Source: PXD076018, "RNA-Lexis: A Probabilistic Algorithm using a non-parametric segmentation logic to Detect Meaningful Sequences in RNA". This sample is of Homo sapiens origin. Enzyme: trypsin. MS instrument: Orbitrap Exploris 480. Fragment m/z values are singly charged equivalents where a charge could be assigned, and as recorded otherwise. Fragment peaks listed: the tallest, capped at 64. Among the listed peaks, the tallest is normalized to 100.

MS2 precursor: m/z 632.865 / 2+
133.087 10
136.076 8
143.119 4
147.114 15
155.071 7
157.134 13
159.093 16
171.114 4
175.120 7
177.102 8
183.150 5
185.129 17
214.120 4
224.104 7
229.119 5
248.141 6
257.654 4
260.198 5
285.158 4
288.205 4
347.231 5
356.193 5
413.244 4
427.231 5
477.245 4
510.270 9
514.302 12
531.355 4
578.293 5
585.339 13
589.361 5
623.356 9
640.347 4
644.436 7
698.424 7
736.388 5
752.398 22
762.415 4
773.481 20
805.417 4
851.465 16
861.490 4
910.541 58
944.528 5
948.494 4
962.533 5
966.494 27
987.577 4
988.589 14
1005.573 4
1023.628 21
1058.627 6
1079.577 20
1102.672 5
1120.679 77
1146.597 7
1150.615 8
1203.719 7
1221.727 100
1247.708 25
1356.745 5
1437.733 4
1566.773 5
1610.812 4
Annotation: 147.114 y1 +K, 260.198 y2 +I, 347.231 y3 +S, 531.355 y5 +AL, 644.436 y6 +I, 773.481 y7 +E, 910.541 y8 +H, 1023.628 y9 +L, 1120.679 y10 +P, 805.417 b7, 1102.672 y10-H2O, 224.104 b2-H2O, 214.120 a2, 477.245 internal PLHE
Leading candidate: (carb)-TPLHEIALSIK (confidence 0.90)
PTMs: carbamylation on the N-terminus | Calculated mass: 1263.7187 Da | Backbone bonds with an ion: 10 of 10 | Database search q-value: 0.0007 | From protein: ATP-dependent RNA helicase A (DHX9, Q08211) | Residues: 796-806 | Taxon: Homo sapiens | Precursor neutral mass: 1263.715 Da | Residues the ladder does not order: none